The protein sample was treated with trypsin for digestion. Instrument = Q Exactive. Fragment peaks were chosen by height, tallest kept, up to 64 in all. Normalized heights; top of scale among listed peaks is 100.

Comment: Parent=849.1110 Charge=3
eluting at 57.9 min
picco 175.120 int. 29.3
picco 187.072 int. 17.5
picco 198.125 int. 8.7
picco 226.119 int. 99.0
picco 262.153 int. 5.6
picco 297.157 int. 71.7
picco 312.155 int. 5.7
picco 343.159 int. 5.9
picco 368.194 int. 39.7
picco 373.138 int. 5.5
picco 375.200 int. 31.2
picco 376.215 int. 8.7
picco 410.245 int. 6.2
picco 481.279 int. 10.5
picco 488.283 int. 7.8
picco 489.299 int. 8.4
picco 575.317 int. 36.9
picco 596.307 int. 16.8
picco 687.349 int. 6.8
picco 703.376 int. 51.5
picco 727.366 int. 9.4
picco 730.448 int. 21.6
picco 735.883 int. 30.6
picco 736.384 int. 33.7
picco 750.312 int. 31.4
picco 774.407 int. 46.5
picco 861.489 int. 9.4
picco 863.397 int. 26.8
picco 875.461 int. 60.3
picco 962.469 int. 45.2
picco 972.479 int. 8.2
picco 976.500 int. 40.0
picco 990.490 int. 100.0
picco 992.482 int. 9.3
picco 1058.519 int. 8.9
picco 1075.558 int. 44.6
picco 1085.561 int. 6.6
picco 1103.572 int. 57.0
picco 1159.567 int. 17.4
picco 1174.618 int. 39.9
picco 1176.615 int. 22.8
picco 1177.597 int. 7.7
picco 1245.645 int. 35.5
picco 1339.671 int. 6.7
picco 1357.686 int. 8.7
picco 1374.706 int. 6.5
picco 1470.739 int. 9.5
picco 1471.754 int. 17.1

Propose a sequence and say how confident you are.
VGGEEFMVLLPQAALDTARSVGER, probability 0.98

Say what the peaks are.
y1 at 175.120, internal-GE at 187.072, internal-PQ at 226.119, b4 at 343.159, y13(2+) at 687.349, y6 at 703.376, y14-17(2+) at 727.366, y14(2+) at 735.883, y14(2+) 13C at 736.384, b7 at 750.312, y7 at 774.407, y8 at 875.461, b9 at 962.469, y9-18 at 972.479, y9 at 990.490, b10 at 1075.558, y10-18 at 1085.561, y10 at 1103.572, y11 at 1174.618, b23-17(2+) at 1177.597, y12 at 1245.645, y14 at 1470.739

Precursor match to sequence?
A theoretical m/z of 849.1075 puts the error at +4.1 ppm.

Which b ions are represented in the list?
b4, b7, b9 and b10.

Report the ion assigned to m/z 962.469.
For m/z 962.469, the assignment is b9: the first 9 residues (VGGEEFMVL), charge 1+.

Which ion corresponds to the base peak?
Peak m/z 990.490 -> y9: the last 9 residues (DTARSVGER), charge 1+.